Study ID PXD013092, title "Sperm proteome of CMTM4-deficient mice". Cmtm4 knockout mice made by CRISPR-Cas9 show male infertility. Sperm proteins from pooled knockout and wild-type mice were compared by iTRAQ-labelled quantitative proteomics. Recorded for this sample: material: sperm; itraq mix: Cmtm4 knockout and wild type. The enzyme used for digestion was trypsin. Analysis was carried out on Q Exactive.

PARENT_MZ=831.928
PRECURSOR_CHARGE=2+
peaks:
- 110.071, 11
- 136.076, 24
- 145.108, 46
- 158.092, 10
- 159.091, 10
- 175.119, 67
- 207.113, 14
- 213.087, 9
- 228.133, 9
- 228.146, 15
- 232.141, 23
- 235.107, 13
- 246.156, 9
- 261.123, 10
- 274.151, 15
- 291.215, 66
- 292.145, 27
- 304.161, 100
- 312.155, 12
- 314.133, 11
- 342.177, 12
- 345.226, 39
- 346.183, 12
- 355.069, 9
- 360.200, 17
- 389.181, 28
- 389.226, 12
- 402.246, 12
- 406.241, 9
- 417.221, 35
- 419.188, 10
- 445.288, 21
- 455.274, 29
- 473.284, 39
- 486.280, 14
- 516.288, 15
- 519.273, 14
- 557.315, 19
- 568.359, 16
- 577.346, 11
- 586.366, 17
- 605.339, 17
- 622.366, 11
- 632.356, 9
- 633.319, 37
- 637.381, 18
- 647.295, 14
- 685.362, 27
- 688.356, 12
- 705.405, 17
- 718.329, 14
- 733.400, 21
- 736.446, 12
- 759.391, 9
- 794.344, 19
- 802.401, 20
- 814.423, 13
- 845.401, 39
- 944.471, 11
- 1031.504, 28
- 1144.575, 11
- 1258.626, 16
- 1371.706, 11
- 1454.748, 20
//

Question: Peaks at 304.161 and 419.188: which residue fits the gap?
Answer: Observed difference: 115.027. Matching residue: aspartate (D). Residue mass: 115.027.

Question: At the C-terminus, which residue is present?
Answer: R, that is, arginine.

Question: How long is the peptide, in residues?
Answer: Length: 13 residues.

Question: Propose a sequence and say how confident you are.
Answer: (+144.10)-M(+15.99)INLSVPDTIDER
Match confidence: 99%

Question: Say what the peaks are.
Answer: 145.11: intact tag, 158.09: y1-17, 175.12: y1, 292.15: b1, 304.16: y2, 312.16: int. VPD, 314.13: int. PDT, 419.19: y3, 455.27: b3-64, 519.27: b3, 568.36: b4-64, 632.36: b4, 633.32: y5, 845.40: y7, 944.47: y8, 1031.50: y9, 1144.58: y10, 1258.63: y11, 1371.71: y12

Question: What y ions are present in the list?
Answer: y1, y2, y3, y5, y7, y8, y9, y10, y11 and y12.